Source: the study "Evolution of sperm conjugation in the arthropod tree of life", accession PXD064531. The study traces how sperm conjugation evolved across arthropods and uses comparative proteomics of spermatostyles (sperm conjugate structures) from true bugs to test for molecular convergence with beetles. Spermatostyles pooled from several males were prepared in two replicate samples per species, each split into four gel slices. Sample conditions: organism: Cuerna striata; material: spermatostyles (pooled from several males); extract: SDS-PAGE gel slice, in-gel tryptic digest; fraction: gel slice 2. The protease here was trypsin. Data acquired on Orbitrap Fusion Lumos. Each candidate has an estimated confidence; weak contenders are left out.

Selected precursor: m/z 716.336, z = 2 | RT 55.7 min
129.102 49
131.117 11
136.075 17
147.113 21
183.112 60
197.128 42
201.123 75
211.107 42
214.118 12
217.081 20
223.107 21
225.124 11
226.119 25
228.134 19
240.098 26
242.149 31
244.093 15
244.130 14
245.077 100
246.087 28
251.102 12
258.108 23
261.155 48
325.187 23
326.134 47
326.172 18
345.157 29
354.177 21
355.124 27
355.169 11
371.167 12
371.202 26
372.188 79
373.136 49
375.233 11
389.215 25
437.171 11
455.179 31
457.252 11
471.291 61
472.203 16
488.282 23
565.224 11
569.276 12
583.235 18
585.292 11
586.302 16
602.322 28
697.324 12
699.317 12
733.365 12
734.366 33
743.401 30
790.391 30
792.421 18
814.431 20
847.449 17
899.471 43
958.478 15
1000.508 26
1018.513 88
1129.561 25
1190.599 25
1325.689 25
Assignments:
mz,ion
1018.513,y9
129.102,y1-H2O
790.391,y7
1000.508,y9-H2O
147.113,y1
223.107,a2
136.075,Imm-Y
251.102,b2
Candidates:
1. SYYIDPETNTTK (highly likely, 90%)
Molecular formula: C63H94N14O24
Calculated monoisotopic mass: 1430.6565 Da
Intensity explained: 15%
Bond coverage: 4 of 11
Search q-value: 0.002
Measured neutral mass: 1430.657 Da
Order not fixed by the main ion series: S1-Y2, I4-D5, P6-T11